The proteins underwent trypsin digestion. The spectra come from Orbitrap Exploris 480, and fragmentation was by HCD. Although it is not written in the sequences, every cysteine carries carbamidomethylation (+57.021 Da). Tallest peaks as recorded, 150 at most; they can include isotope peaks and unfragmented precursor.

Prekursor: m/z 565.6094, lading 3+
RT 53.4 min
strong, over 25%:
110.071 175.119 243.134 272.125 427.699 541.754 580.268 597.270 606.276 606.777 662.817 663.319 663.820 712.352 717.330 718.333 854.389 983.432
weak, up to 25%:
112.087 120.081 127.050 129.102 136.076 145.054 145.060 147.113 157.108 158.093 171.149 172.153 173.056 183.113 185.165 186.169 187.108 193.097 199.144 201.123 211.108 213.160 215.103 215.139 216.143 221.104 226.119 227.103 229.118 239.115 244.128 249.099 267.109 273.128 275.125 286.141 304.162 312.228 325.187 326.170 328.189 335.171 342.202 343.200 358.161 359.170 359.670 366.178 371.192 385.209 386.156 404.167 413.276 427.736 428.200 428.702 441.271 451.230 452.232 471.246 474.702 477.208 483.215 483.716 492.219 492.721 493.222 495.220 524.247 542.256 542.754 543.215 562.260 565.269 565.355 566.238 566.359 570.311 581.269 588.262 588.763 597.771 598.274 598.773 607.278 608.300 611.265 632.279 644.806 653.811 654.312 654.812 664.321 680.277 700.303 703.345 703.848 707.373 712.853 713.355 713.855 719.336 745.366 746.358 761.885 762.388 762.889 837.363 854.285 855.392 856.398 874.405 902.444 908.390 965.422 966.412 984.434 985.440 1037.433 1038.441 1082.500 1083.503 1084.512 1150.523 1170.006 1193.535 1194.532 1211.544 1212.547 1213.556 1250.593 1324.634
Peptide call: GDVVLEVEHHEFER
Posterior probability: 99%
Chemical formula: C74H111N21O25 | Calculated mass: 1693.8060 Da | Mass error: +0.2 ppm | Share of listed intensity explained: 90% | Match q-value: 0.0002 | Precursor neutral mass: 1693.806 Da | Specificity: one end was not made by the enzyme
Interpreted peaks: 110.07: Imm-H, 112.09: Imm-R-17, 120.08: Imm-F, 145.06: a2, 157.11: y1-18, 158.09: y1-17, 171.15: internal VV-28, 172.15: internal VV-28 M+1, 173.06: b2, 175.12: y1, 185.17: internal VL-28, 186.17: internal VL-28 M+1, 187.11: internal DV-28, 199.14: internal VV, 201.12: internal EV-28, 211.11: internal EV-18, 213.16: internal VL, 215.10: internal DV, 215.14: internal LE-28, 216.14: internal LE-28 M+1, 226.12: y3(2+), 229.12: internal EV, 239.12: internal EH-28, 243.13: internal LE, 244.13: a3, 249.10: internal EH-18, 267.11: internal EH, 272.13: b3, 273.13: b3 M+1, 275.13: internal HH, 304.16: y2, 312.23: internal VVL, 342.20: internal VLE, 343.20: a4, 358.16: internal EVE, 359.17: y5(2+), 359.67: y5(2+) M+1, 366.18: internal VEH, 371.19: b4, 386.16: internal EHH-18, 404.17: internal EHH, 427.70: y6(2+), 428.20: y6(2+) M+1, 428.70: y6(2+) M+2, 441.27: internal VVLE, 451.23: y3, 452.23: y3 M+1, 471.25: internal LEVE, 483.22: y7-18(2+), 483.72: y7-18(2+) M+1, 492.22: y7(2+), 492.72: y7(2+) M+1, 493.22: y7(2+) M+2, 495.22: internal EVEH, 541.75: y8(2+), 542.26: y8(2+) M+1, 542.75: y8(2+) M+2, 562.26: y4-18, 580.27: y4, 581.27: y4 M+1, 597.27: y9-18(2+), 597.77: y9-18(2+) M+1, 598.27: y9-18(2+) M+2, 598.77: y9-18(2+) M+3, 606.28: y9(2+), 606.78: y9(2+) M+1, 607.28: y9(2+) M+2, 653.81: y10-18(2+), 654.31: y10-18(2+) M+1, 654.81: y10-18(2+) M+2, 662.82: y10(2+), 663.32: y10(2+) M+1, 663.82: y10(2+) M+2, 664.32: y10(2+) M+3, 700.30: y5-17, 703.35: y11-18(2+), 703.85: y11-18(2+) M+1, 712.35: y11(2+), 712.85: y11(2+) M+1, 713.36: y11(2+) M+2, 713.86: y11(2+) M+3, 717.33: y5, 718.33: y5 M+1, 719.34: y5 M+2, 761.89: y12(2+), 762.39: y12(2+) M+1, 762.89: y12(2+) M+2, 837.36: y6-17, 854.39: y6, 855.39: y6 M+1, 856.40: y6 M+2, 965.42: y7-18, 966.41: y7-17, 983.43: y7, 984.43: y7 M+1, 985.44: y7 M+2, 1082.50: y8, 1083.50: y8 M+1, 1084.51: y8 M+2, 1193.54: y9-18, 1194.53: y9-18 M+1, 1211.54: y9, 1212.55: y9 M+1, 1213.56: y9 M+2, 1324.63: y10